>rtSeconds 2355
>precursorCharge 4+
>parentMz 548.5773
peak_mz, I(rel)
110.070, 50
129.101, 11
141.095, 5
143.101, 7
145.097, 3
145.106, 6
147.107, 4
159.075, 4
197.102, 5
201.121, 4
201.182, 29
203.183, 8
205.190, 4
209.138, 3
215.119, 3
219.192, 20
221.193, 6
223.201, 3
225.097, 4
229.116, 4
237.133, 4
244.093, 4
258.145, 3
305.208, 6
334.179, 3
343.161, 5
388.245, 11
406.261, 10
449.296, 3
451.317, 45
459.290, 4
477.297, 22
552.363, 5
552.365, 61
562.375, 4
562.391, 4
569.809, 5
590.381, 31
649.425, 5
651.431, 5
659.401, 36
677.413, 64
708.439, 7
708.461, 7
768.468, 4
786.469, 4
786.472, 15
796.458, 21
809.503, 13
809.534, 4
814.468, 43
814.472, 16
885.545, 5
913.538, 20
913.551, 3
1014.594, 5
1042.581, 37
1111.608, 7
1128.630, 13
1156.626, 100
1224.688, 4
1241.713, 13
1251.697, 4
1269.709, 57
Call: [iTRAQ8plex]-TALSHVENLITGVTK[iTRAQ8plex]
Match probability: 0.99
Alternatives: -
Chemical formula: C83[13C]14H167N25[15N]2O29; Theoretical neutral mass: 2190.2833 Da; Explained intensity: 76%; Cleavages seen: 14 of 14; Measured neutral mass: 2190.280 Da
Annotated peaks:
y1 451.32
y2 552.37
y3 651.43
y4 708.46
y5 809.50
b1 406.26
b2 477.30
b3 590.38
b4 677.41
b5 814.47
b6 913.54
b7 1042.58
b8 1156.63
b9 1269.71
b2-H2O 459.29
b4-H2O 659.40
b5-H2O 796.46
b8-H2O++ 569.81
b9-H2O 1251.70
a3 562.39
a5 786.47
a6 885.55
a7 1014.59
a8 1128.63
a9 1241.71
internal TG 159.08
internal SH-CO 197.10
internal LS 201.12
internal HV-CO 209.14
internal SH 225.10
internal VE 229.12
internal HV 237.13
internal EN 244.09
internal TGV 258.15
internal VEN 343.16
H immonium 110.07

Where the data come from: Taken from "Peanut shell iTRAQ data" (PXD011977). Sample organism: Arachis hypogaea. Experimental condition: run type: fraction series; material: shell; extract: high-pH reversed-phase peptide fraction; itraq channels: mixed treatment conditions. Proteins were digested with trypsin. Measured on TripleTOF 5600.